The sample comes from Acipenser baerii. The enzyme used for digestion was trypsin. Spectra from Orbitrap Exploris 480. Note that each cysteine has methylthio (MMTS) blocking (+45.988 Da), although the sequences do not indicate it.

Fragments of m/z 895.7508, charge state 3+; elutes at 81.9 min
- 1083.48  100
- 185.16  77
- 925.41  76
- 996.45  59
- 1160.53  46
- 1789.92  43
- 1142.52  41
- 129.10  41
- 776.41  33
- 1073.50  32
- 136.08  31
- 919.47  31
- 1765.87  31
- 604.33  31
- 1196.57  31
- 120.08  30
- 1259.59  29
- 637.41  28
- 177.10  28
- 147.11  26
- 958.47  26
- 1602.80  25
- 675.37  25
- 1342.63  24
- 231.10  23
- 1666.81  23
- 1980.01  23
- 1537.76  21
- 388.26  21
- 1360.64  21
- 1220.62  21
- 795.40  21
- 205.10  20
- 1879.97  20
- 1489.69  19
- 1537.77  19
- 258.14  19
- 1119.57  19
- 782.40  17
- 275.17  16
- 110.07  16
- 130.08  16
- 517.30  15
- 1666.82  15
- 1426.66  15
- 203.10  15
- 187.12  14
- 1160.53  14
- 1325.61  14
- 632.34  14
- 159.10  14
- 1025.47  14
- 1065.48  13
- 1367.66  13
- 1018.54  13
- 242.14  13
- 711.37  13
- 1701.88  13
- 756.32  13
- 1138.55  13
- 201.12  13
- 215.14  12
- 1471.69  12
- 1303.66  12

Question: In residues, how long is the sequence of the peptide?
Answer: 24 amino acid residues.

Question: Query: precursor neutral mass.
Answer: 2684.231 Da [(m/z − 1.00728) × 3].

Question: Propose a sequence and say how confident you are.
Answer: GFLGKEYYDSVTELSACTASELQK (99%)

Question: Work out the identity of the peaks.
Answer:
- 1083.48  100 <y10>
- 185.16  77 <n/a>
- 925.41  76 <y8>
- 996.45  59 <y9>
- 1160.53  46 <b10>
- 1789.92  43 <n/a>
- 1142.52  41 <b10-H2O>
- 129.10  41 <n/a>
- 776.41  33 <y7>
- 1073.50  32 <b9>
- 136.08  31 <immonium Y>
- 919.47  31 <n/a>
- 1765.87  31 <n/a>
- 604.33  31 <y5>
- 1196.57  31 <y11>
- 120.08  30 <immonium F>
- 1259.59  29 <b11>
- 637.41  28 <n/a>
- 177.10  28 <a2>
- 147.11  26 <y1>
- 958.47  26 <b8>
- 1602.80  25 <n/a>
- 675.37  25 <y6>
- 1342.63  24 <b12-H2O>
- 231.10  23 <internal-TE>
- 1666.81  23 <n/a>
- 1980.01  23 <n/a>
- 1537.76  21 <n/a>
- 388.26  21 <y3>
- 1360.64  21 <b12>
- 1220.62  21 <n/a>
- 795.40  21 <b7>
- 205.10  20 <b2>
- 1879.97  20 <n/a>
- 1489.69  19 <b13>
- 1537.77  19 <n/a>
- 258.14  19 <y2-NH3>
- 1119.57  19 <n/a>
- 782.40  17 <n/a>
- 275.17  16 <y2>
- 110.07  16 <n/a>
- 130.08  16 <n/a>
- 517.30  15 <y4>
- 1666.82  15 <n/a>
- 1426.66  15 <y13>
- 203.10  15 <n/a>
- 187.12  14 <n/a>
- 1160.53  14 <n/a>
- 1325.61  14 <y12>
- 632.34  14 <b6>
- 159.10  14 <n/a>
- 1025.47  14 <n/a>
- 1065.48  13 <y10-H2O>
- 1367.66  13 <n/a>
- 1018.54  13 <n/a>
- 242.14  13 <n/a>
- 711.37  13 <n/a>
- 1701.88  13 <n/a>
- 756.32  13 <n/a>
- 1138.55  13 <n/a>
- 201.12  13 <internal-VT>
- 215.14  12 <n/a>
- 1471.69  12 <b13-H2O>
- 1303.66  12 <n/a>
Likely also present: VINDNFTIVEGLM(+15.99)TTVHAYTATQK [z=3] - y6 711.37, y7 782.40, y8 919.47, y9 1018.54, y10 1119.57, y12 1367.66, y14 1537.77, y15 1666.82, y16 1765.87, y18 1980.01